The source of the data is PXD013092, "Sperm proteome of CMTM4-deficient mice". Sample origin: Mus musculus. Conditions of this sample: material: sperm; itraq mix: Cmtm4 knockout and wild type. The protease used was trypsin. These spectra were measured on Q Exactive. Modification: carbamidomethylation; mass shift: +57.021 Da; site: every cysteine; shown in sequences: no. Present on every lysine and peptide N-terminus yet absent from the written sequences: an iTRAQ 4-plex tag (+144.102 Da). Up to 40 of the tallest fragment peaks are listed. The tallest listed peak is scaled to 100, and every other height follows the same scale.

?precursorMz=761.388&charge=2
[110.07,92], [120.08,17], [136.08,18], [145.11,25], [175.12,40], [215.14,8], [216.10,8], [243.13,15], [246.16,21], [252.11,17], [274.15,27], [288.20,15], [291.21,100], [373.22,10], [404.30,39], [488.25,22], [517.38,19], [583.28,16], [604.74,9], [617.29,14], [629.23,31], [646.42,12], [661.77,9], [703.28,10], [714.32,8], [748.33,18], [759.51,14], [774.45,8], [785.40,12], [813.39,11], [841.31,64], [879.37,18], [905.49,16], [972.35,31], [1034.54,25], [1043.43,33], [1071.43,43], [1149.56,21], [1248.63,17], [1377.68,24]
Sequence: EVDEMMIIIER 99%
Formula: C62[13C]3H112N15[15N]O21S2 | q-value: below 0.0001 | Neutral mass: 1520.761 Da
Matched peaks: 145.11 whole tag, 175.12 y1, 246.16 a1, 274.15 b1, 373.22 b2, 488.25 b3, 617.29 b4, 748.33 b5, 774.45 y6, 879.37 b6, 905.49 y7, 1034.54 y8, 1149.56 y9, 1248.63 y10